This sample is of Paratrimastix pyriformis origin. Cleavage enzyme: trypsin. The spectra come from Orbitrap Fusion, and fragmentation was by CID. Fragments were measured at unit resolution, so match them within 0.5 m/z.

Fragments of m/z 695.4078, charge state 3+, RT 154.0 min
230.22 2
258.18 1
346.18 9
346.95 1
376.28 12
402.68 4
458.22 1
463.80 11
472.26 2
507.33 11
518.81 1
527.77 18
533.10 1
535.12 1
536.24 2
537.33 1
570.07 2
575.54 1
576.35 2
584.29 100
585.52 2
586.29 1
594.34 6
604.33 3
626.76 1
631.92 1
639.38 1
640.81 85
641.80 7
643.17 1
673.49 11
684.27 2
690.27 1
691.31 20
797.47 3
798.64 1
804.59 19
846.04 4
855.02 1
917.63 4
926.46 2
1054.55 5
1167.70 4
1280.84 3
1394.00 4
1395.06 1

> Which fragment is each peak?
346.18,y4^2
376.28,y1
402.68,y5^2
463.80,b6^2
507.33,y2
527.77,b7^2
576.35,y3-H2O
584.29,b8^2
594.34,y3
640.81,b9^2
673.49,y4-H2O
684.27,b4
691.31,y4
797.47,b5
798.64,b5 M+1
804.59,y5
846.04,b13-H2O^2
917.63,y6
926.46,b6
1054.55,b7
1167.70,b8
1280.84,b9
1394.00,b10
1395.06,b10 M+1

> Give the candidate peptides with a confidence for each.
[TMT6plex]-IDPELEQLILPSMK[TMT6plex] - 0.99